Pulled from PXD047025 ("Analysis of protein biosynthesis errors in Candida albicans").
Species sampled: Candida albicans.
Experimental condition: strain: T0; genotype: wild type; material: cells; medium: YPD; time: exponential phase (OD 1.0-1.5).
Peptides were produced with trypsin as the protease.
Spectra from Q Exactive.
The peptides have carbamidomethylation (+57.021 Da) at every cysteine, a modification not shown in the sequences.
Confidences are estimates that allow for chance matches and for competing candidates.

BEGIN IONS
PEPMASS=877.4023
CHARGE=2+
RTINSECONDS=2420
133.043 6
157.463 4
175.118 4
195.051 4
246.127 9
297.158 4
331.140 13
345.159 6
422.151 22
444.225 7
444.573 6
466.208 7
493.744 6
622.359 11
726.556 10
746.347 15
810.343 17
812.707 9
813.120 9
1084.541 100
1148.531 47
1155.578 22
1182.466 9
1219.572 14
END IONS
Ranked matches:
  FNCIAPGAIGGTEGM[Oxidation]SR, fairly confident
Formula: C72H116N22O25S2; Share of listed intensity explained: 73%; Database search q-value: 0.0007; Neutral mass: 1752.790 Da
Fragment ions: 1084.541 [y12-CH4SO], 1148.531 [y12], 422.151 [b3], 1155.578 [y13-CH4SO], 810.343 [y8], 746.347 [y8-CH4SO], 1219.572 [y13], 466.208 [y4], 345.159 [int. CIA], 133.043 [Imm-C(cam)], 297.158 [int. APGA], 175.118 [y1]